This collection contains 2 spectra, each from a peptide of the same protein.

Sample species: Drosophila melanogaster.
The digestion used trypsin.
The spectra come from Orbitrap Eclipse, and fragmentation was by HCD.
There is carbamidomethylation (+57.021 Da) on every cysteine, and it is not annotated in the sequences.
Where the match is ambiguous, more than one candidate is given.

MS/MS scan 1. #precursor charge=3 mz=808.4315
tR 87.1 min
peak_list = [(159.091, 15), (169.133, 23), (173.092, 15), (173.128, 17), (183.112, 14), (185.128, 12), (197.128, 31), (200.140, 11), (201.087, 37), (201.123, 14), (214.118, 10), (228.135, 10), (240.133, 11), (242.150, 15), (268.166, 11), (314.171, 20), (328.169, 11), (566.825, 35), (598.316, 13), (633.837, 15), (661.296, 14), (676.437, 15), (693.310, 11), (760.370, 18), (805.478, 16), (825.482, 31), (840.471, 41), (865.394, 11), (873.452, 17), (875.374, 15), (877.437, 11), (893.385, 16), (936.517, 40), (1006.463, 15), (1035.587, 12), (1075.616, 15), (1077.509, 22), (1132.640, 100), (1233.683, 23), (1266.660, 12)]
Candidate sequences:
#1 AELATDEYLALTPVMEGFVILK (prob. 99%)
Assignments: {"1132.640": "y10", "936.517": "y8", "201.087": "b2", "566.825": "y10(2+)", "197.128": "internal PV", "169.133": "internal PV-CO", "1233.683": "y11", "1077.509": "b10", "314.171": "b3", "805.478": "y7", "893.385": "b8", "1006.463": "b9", "875.374": "b8-H2O", "173.092": "a2", "676.437": "y6", "661.296": "internal PVMEGF", "1035.587": "y9", "185.128": "internal LA", "328.169": "internal PVM", "865.394": "a8"}

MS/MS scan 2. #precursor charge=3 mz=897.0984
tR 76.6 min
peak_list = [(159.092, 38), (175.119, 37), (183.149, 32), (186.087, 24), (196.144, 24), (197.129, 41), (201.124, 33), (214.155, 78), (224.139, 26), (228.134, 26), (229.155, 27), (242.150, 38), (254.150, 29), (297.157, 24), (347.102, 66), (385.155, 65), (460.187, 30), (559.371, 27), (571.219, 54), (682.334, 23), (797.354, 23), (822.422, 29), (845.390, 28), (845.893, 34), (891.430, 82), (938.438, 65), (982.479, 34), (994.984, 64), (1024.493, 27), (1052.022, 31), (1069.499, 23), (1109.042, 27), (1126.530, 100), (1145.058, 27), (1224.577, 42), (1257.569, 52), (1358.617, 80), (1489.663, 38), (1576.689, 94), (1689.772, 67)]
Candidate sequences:
#1 QLCADIISVLSMTMGSGKDCLAYR (prob. 99%)
Assignments: {"1126.530": "y10", "1576.689": "y14", "891.430": "parent-NH3(3+)", "1358.617": "y12", "214.155": "a2", "1689.772": "y15", "347.102": "internal CAD", "938.438": "y17(2+)", "385.155": "b3-NH3", "994.984": "y18(2+)", "571.219": "b5-NH3", "1257.569": "y11", "1224.577": "y22(2+)", "1489.663": "y13", "242.150": "b2", "175.119": "y1", "982.479": "y8", "845.893": "y15(2+) isotope", "201.124": "internal IS", "460.187": "internal LCAD", "845.390": "y15(2+)", "1109.042": "y20(2+)", "224.139": "b2-H2O", "797.354": "y6", "682.334": "y5", "1069.499": "y9"}

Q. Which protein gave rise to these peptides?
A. 26S proteasome non-ATPase regulatory subunit 2 (Rpn1, Q9VW54).

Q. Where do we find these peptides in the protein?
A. QLCADIISVLSMTMGSGKDCLAYR (118-141), AELATDEYLALTPVMEGFVILK (891-912).

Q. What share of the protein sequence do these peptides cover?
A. 46 of 919 residues covered (5%).